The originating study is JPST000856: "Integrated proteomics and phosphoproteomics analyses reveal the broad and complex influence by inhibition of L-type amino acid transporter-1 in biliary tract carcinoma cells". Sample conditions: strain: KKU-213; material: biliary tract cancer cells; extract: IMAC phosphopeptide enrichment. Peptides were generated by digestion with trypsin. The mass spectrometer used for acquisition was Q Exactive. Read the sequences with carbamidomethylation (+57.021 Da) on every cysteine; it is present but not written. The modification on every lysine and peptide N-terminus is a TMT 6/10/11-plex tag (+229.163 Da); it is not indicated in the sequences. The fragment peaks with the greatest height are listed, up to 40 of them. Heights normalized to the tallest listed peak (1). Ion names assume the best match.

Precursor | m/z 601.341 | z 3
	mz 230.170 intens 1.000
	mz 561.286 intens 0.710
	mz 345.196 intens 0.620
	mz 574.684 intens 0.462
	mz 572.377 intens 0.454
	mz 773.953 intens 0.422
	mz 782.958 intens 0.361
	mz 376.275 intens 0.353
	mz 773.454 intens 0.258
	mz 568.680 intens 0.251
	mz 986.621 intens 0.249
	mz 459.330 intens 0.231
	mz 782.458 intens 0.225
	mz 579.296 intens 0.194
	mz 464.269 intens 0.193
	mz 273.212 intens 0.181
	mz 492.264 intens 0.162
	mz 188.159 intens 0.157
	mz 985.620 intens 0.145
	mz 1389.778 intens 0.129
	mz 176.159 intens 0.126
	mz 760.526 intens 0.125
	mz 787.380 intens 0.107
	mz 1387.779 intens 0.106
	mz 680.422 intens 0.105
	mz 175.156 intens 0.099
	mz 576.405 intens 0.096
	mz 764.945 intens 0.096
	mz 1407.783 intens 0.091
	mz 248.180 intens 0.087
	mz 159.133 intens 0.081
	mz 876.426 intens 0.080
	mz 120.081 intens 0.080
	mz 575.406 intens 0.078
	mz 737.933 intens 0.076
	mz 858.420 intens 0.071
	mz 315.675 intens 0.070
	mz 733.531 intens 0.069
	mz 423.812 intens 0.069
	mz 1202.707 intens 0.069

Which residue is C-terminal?
Lysine, written K.

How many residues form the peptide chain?
Length: 9 residues.

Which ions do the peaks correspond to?
120.081 [immonium F], 230.170 [cleaved tag], 345.196 [b1], 376.275 [y1], 423.812 [y3^2], 459.330 [y4^2], 464.269 [a2], 492.264 [b2], 561.286 [b3-98], 568.680 [parent-98^3], 572.377 [y6^2], 680.422 [y8-98^2], 733.531 [y2], 787.380 [b5-98], 858.420 [b6-98]

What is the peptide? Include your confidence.
DFS[Phospho]PEALKK
Assignment confidence: 99%

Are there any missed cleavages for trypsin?
1 missed, following K8.